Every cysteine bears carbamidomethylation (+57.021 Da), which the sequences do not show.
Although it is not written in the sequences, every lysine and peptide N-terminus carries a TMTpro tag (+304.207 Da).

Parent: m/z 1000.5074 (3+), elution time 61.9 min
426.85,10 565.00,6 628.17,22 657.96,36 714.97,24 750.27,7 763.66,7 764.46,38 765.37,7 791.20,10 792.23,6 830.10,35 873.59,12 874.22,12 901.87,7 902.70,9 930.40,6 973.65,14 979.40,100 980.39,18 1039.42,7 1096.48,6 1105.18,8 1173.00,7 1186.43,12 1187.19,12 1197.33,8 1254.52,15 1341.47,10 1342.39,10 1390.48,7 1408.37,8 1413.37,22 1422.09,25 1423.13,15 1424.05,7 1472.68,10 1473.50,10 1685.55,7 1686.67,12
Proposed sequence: KDLYAN(+0.98)NVMSGGTTM(+15.99)YPGIADR
P(correct): 90%
Modified residues: deamidation on N6 and oxidation on M15
Chemical formula: C117[13C]14H209N29[15N]4O42S2
Monoisotopic mass: 2998.5025 Da
Mass error: -0.7 ppm
Share of listed intensity explained: 55%
Backbone bonds with an ion: 13 of 21
Protein: Actin, alpha skeletal muscle (ACTA1, P68133)
Observed mass: 2998.500 Da
Residues the ladder does not order: K1-D2, L3-Y4, A5-N6, T14-M15, P17-D21
Explained peaks: 426.85: b2++ | 565.00: b4++ | 628.17: y6 | 657.96: b6++ | 714.97: b7++ | 764.46: b8++ | 791.20: y7 | 792.23: y7 M+1 | 830.10: b9++ | 873.59: b10++ | 901.87: b11++ | 930.40: b12++ | 1039.42: y9 | 1105.18: b15++ | 1186.43: b16++ | 1197.33: y11 | 1254.52: y12 | 1341.47: y13 | 1342.39: y13 M+1 | 1413.37: b21++ | 1472.68: y14 | 1473.50: y14 M+1 | 1685.55: y16

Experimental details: The sample was prepared from Homo sapiens. The enzyme used for digestion was trypsin. The mass spectrometer used was Orbitrap Fusion Lumos, with CID as the fragmentation method. Fragment masses are of low resolution, good to about 0.5 m/z.